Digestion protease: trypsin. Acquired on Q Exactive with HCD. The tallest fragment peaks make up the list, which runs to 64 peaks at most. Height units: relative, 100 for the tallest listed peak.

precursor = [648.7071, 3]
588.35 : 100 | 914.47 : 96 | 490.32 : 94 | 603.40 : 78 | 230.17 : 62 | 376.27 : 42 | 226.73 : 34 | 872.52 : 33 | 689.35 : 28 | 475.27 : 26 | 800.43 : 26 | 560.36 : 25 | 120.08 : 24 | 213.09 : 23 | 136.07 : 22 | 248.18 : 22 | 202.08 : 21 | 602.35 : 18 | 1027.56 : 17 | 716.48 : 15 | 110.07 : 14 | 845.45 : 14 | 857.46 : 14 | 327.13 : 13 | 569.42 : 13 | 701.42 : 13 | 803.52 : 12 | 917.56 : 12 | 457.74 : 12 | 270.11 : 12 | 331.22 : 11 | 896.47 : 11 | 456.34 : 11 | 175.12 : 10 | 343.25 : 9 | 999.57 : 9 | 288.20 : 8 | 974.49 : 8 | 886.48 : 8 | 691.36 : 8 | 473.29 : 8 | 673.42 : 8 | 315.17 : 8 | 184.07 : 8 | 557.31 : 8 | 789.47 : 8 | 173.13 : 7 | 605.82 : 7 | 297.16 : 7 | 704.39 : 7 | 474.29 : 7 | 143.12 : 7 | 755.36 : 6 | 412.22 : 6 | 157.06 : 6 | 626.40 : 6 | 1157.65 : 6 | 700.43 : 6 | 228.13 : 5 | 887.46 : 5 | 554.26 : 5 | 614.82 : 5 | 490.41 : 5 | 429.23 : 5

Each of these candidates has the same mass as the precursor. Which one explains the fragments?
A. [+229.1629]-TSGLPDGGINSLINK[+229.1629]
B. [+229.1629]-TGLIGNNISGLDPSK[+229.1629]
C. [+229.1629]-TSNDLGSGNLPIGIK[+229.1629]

The answer is A. The number of matched b and y ions is 13 for A, 3 for B and 2 for C.

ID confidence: 99%
Ion assignments: {"b4": 588.35, "b8": 914.47, "y2": 490.32, "y3": 603.40, "cleaved tag": 230.17, "y1": 376.27, "b3": 475.27, "b6": 800.43, "a4": 560.36, "int. PD": 213.09, "int. NS": 202.08, "b9": 1027.56, "y4": 716.48, "b7": 857.46, "int. PDGG": 327.13, "y5": 803.52, "y6": 917.56, "int. PDG": 270.11, "b1": 331.22, "b8-18": 896.47, "a9": 999.57, "a8": 886.48, "y2-17": 473.29, "int. INS": 315.17, "int. NS-18": 184.07, "int. INS-18": 297.16, "int. IN": 228.13, "int. PDGGIN": 554.26}